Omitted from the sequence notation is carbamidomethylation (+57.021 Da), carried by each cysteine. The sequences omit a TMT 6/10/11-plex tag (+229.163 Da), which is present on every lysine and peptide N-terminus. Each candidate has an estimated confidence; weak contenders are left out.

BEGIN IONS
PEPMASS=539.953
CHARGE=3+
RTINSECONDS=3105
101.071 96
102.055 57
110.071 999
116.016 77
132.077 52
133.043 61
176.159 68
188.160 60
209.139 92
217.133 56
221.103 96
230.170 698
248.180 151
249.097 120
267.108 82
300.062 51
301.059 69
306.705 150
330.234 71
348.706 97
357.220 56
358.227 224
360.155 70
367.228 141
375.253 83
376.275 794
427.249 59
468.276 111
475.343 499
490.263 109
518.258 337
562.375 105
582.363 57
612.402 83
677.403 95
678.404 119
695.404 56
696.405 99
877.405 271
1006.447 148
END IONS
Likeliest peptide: QCPFDEHVK
Reliability: 99%
Mods: only the fixed ones; Molecular formula: C66[13C]8H114N16[15N]2O20S; Monoisotopic mass: 1616.8387 Da; Explained intensity: 72%; Cleavages seen: 6 of 8; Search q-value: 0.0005; Protein's organism: Bos taurus; Specificity: one end was not made by the enzyme; Order not fixed by the main ion series: P3-D5
Matched peaks:
mz,ion
101.071,immonium Q
102.055,immonium E
110.071,immonium H
133.043,immonium C(cam)
230.170,tag ion
249.097,internal-EH-H2O
267.108,internal-EH
306.705,y3 2+
330.234,a1
358.227,b1
360.155,internal-PFD
376.275,y1
475.343,y2
490.263,a2
518.258,b2
612.402,y3
877.405,b5
1006.447,b6

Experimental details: The sample material stems from Bos taurus. Sample conditions: strain: Holstein; material: blood plasma. Digestion enzyme: trypsin. Tandem mass spectra were obtained on Q Exactive Plus.